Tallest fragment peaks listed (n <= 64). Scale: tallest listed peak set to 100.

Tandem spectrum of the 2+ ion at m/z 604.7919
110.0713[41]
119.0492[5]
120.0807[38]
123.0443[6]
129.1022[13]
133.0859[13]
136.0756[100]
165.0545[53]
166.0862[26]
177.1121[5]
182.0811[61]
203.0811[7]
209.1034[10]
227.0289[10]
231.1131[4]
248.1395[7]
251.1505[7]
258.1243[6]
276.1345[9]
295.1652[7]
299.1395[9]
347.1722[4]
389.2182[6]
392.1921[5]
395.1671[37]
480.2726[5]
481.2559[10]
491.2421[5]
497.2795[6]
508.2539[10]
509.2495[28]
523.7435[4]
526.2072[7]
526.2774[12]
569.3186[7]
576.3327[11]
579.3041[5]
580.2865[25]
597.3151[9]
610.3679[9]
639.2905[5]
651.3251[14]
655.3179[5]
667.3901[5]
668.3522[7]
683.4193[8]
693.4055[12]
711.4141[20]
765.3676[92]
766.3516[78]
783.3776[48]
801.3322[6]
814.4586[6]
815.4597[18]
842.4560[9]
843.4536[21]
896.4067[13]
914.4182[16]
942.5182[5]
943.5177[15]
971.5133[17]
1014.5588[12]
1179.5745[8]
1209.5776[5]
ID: QFIHAADMLY (0.99)
PTMs: none | Elemental formula: C56H81N13O15S | Explained intensity: 63% | Protein match: Aryl hydrocarbon receptor (AHR, P35869) | Residues: 323-332 | Stretches of unproven order: Q1-F2
Peak annotations:
182.0811	y(1)
295.1652	y(2)
276.1345	b(2)
389.2182	b(3)
526.2774	b(4)
597.3151	b(5)
668.3522	b(6)
783.3776	b(7)
392.1921	b(7)^2
914.4182	b(8)
258.1243	b(2)-H2O
509.2495	b(4)-NH3
579.3041	b(5)-H2O
580.2865	b(5)-NH3
651.3251	b(6)-NH3
765.3676	b(7)-H2O
766.3516	b(7)-NH3
896.4067	b(8)-H2O
248.1395	a(2)
569.3186	a(5)
209.1034	int HA
251.1505	int IH
395.1671	int HAAD
110.0713	immonium H
120.0807	immonium F
136.0756	immonium Y
Likely co-fragmented peptide: RPGVSLTMQAF [z=2] - y(1) 166.0862, b(5) 497.2795, b(6) 610.3679, b(7) 711.4141, b(8) 842.4560

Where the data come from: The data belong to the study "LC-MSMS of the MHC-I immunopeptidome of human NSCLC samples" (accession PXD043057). organism=Homo sapiens. Recorded for this sample: material: lung tumor tissue; clinical group: non-small cell lung carcinoma; extract: MHC class I immunoprecipitation (W6/32), eluted peptides. No digest: the peptides were measured without adding a protease. The mass spectrometer was orbitrap.